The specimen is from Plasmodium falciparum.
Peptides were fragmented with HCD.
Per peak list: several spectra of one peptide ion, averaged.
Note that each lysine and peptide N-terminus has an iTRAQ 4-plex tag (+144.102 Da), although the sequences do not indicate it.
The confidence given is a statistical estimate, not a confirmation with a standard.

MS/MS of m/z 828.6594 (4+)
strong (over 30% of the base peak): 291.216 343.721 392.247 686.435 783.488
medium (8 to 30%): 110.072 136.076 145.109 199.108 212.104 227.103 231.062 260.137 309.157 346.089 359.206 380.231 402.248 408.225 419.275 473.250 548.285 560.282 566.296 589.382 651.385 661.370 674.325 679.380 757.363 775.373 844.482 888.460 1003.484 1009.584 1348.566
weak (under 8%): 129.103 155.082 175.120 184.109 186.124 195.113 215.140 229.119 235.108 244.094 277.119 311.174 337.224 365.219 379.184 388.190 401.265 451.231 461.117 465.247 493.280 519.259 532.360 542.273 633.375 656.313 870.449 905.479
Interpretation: DVNSNTLDDDDFEPPNVGTIPEPPGIQK - 99%
Calculated monoisotopic mass: 3310.6085 Da | Cleavages seen: 17 of 27 | Order taken from the database: F12-E13, P14-I20, P21-E22
Annotation:
mz,ion
291.22,y1
419.28,y2
532.36,y3
589.38,y4
686.44,y5
343.72,y5²⁺
783.49,y6
392.25,y6²⁺
1009.58,y8
844.48,y15²⁺
260.14,b1
359.21,b2
473.25,b3
560.28,b4
674.33,b5
775.37,b6
888.46,b7
1003.48,b8
1348.57,b11
401.27,y2-H2O
402.25,y2-NH3
542.27,b4-H2O
656.31,b5-H2O
757.36,b6-H2O
870.45,b7-H2O
155.08,int. PG
184.11,int. PN-CO
195.11,int. PP
199.11,int. EP-CO
212.10,int. PN
215.14,int. TL
227.10,int. EP
229.12,int. LD
231.06,int. DD
277.12,int. FE
309.16,int. PPN
311.17,int. PNV
346.09,int. DDD
365.22,int. PPGI
408.23,int. PPNV
461.12,int. DDDD
465.25,int. PPNVG
493.28,int. PPGIQ
566.30,int. PPNVGT
145.11,whole tag